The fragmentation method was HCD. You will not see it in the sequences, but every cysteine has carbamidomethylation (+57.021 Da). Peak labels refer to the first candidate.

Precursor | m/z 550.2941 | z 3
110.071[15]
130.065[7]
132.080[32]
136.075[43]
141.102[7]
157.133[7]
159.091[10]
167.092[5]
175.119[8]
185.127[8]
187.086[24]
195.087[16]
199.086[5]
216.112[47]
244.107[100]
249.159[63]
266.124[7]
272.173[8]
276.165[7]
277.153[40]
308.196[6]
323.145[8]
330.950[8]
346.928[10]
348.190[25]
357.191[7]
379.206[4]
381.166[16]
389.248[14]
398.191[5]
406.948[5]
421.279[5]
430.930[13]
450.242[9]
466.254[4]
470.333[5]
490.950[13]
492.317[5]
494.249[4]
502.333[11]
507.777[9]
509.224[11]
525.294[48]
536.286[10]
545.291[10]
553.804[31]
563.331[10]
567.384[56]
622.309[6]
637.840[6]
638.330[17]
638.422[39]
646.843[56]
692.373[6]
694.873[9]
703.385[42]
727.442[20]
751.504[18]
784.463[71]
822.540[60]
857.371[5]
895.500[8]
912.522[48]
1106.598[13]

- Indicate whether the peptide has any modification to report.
  No.

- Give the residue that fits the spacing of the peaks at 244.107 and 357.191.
  The residue mass of leucine or isoleucine (L/I) is 113.084, which matches the gap of 113.084.

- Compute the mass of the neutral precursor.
  The calculation (m/z − 1.00728) × 3 returns 1647.860 Da.

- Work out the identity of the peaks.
  110.071 is H immonium, 159.091 is W immonium, 167.092 is int. GH-CO, 175.119 is y1, 195.087 is int. GH, 216.112 is a2, 244.107 is b2, 266.124 is int. HQ, 276.165 is y2, 323.145 is int. GHQ, 357.191 is b3, 381.166 is int. WGH, 389.248 is y3, 494.249 is int. IWGH, 502.333 is y4, 509.224 is int. WGHQ, 525.294 is y9++, 545.291 is y10-NH3++, 553.804 is y10++, 637.840 is y11-H2O++, 638.330 is y11-NH3++, 646.843 is y11++, 694.873 is y12-NH3++, 703.385 is y12++, 727.442 is y6, 784.463 is y7, 895.500 is y8-NH3, 912.522 is y8, 1106.598 is y10

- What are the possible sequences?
  GWIWGHQGPQLLTR
Conf.: 99%